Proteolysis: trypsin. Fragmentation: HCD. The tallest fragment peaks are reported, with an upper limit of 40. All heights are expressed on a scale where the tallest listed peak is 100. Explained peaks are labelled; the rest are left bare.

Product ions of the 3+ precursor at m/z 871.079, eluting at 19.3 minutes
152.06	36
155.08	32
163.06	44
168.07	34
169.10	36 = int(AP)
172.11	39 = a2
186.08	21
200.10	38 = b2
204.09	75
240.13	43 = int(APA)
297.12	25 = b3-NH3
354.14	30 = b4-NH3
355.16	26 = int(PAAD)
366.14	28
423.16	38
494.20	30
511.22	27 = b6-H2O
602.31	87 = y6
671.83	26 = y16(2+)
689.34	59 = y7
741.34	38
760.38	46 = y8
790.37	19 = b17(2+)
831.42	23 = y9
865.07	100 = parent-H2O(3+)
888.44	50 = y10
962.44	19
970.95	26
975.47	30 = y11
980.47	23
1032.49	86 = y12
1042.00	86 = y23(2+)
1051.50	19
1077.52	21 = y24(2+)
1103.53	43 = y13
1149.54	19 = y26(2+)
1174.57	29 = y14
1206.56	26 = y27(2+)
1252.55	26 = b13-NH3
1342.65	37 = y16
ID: QANGSAPAADKEEPAAAGSGAASPSAAEK (confident, 99%)
Mods: none | Molecular formula: C106H171N33O44 | Calculated monoisotopic mass: 2610.2158 Da | Matched intensity: 70% | Backbone bonds with an ion: 14 of 28 | Precursor neutral mass: 2610.215 Da | Specificity: one end was not made by the enzyme